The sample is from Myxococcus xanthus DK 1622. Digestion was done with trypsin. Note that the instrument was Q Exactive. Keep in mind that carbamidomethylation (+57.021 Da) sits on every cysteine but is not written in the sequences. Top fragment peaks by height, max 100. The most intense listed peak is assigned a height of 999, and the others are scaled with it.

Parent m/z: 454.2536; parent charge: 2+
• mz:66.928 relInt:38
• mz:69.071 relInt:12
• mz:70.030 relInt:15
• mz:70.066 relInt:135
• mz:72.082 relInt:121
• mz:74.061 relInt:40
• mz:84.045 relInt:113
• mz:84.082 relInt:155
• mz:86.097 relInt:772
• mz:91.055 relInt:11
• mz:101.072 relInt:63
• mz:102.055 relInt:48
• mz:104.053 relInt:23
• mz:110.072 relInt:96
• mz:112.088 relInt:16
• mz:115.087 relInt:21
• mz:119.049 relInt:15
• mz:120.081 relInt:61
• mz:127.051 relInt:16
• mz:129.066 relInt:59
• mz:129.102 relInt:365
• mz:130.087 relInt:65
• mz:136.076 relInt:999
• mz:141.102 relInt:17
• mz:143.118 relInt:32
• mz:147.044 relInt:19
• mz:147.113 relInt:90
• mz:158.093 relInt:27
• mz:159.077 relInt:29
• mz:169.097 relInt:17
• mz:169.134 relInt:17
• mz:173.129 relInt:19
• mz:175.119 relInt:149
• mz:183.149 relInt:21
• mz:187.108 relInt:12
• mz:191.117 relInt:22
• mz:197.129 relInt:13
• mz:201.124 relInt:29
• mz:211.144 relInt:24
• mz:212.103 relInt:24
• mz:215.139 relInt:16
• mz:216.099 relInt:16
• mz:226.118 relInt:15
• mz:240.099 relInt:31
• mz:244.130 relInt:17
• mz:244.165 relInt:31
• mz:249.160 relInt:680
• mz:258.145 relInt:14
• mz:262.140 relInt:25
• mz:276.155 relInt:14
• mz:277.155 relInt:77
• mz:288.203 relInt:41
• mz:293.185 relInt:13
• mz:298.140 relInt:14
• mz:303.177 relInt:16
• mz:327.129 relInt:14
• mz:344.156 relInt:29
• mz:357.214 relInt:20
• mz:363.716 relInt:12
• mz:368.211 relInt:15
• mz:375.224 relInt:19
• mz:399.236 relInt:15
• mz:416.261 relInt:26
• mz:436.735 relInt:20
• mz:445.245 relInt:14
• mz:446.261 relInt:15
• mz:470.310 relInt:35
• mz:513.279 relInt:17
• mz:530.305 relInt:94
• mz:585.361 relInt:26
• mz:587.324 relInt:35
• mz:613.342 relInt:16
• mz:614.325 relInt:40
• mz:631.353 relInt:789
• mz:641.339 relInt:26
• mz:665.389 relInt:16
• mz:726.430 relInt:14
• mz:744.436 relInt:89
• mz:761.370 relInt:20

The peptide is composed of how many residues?
Number of residues: 7.

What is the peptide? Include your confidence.
YITNQLR
Assignment confidence: 0.99
Could also be: -

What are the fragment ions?
  74.061 imm(T)
  84.045 imm(Q-NH3)
  86.097 imm(L/I)
  101.072 imm(Q)
  112.088 imm(R-NH3)
  136.076 imm(Y)
  158.093 y1-NH3
  175.119 y1
  197.129 int(IT-H2O)
  215.139 int(IT)
  216.099 int(TN)
  249.160 a2
  277.155 b2
  288.203 y2
  344.156 int(TNQ)
  363.716 y6-H2O^2
  399.236 y3-NH3
  416.261 y3
  445.245 prec-H2O^2
  513.279 y4-NH3
  530.305 y4
  613.342 y5-H2O
  614.325 y5-NH3
  631.353 y5
  726.430 y6-H2O
  744.436 y6

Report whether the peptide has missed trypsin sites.
None.

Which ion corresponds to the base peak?
The signal at m/z 136.076 is annotated imm(Y): the immonium ion of tyrosine.

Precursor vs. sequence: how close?
The calculated m/z is 454.2534, so the error is +0.4 ppm.